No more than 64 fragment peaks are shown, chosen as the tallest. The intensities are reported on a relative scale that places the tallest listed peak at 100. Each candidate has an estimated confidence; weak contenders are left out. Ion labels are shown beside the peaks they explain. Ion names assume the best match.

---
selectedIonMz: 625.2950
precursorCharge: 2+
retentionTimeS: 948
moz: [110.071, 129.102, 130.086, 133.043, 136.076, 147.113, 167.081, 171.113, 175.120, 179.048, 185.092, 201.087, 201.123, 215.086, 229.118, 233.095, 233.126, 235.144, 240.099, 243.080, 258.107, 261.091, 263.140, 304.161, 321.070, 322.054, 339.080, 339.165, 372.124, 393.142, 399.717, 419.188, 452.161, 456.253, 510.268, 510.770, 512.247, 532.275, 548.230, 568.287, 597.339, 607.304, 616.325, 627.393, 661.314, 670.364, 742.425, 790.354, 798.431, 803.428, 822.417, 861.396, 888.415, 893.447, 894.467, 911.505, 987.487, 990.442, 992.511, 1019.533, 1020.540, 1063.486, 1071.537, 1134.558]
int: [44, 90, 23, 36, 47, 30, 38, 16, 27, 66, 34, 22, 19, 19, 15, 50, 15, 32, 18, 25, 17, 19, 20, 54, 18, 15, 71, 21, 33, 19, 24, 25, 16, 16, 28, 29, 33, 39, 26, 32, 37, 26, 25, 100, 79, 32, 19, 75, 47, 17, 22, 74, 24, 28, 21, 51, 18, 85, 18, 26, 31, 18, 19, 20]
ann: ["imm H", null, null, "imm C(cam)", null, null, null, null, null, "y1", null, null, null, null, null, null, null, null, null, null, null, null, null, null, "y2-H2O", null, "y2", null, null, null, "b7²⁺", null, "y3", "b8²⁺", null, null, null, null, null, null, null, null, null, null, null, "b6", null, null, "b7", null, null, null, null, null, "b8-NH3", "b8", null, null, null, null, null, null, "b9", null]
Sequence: KGTHFVQLC(cam)C(cam), leaning, 65%; or none of these, doubtful, 35%
Observed mass: 1248.575 Da

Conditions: Species sampled: Homo sapiens. The protease used was trypsin. The measurements used Q Exactive Plus as the mass spectrometer and HCD for fragmentation.